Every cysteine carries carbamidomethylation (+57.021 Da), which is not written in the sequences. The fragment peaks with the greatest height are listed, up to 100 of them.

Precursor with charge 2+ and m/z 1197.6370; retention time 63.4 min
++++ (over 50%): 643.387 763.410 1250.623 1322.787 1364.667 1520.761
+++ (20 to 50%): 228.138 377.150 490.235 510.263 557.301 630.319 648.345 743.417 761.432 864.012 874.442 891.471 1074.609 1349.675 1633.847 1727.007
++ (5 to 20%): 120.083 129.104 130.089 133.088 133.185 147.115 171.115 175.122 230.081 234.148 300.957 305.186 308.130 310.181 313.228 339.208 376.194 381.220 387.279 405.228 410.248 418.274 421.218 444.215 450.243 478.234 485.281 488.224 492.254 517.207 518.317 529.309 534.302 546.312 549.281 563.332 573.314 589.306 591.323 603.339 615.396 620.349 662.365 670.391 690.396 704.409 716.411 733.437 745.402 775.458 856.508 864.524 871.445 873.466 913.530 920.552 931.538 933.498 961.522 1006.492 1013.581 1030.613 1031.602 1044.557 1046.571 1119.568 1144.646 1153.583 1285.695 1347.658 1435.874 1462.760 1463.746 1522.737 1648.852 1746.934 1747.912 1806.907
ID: AVGLSGYLLGVNPFDQPGVEAYK - confident
Molecular formula: C111H168N26O33; Error: +13.7 ppm; Cleavages seen: 16 of 22
Peak assignments:
y1+	147.12
y2+	310.18
y3+	381.22
y4+	510.26
y7+	763.41
y8+	891.47
y9+	1006.49
y11+	1250.62
y12+	1364.67
y13+	1463.75
y14+	1520.76
y15+	1633.85
y16+	1746.93
b2+	171.12
b3+	228.14
b6+	485.28
b7+	648.35
b8+	761.43
b10+	931.54
b11+	1030.61
b12+	1144.65
y1-H2O+	129.10
y1-NH3+	130.09
y4-H2O+	492.25
y5-H2O+	591.32
y7-H2O+	745.40
y8-H2O+	873.47
y8-NH3+	874.44
b5-H2O+	410.25
b8-H2O+	743.42
b9-H2O+	856.51
b10-H2O+	913.53
a7+	620.35
a8+	733.44
int. SGY	308.13
int. LSGY	421.22
int. PFDQ	488.22
immonium F	120.08
Likely co-fragmented peptide: NDFLVSAWLGTM(ox)GCALPGAIASK [z=2] - b2+ 230.08, y2+ 234.15, y3+ 305.19, b3+ 377.15, y4+ 418.27, b4+ 490.24, b5+ 589.31, y7+ 643.39, y14+ 1349.68, y15+ 1462.76, y16+ 1648.85, y18+ 1806.91

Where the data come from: The sample: material: bacterial cells; medium: meat simulation medium; time: exponential growth phase. The protease here was trypsin. These are HCD spectra acquired on Q Exactive HF-X.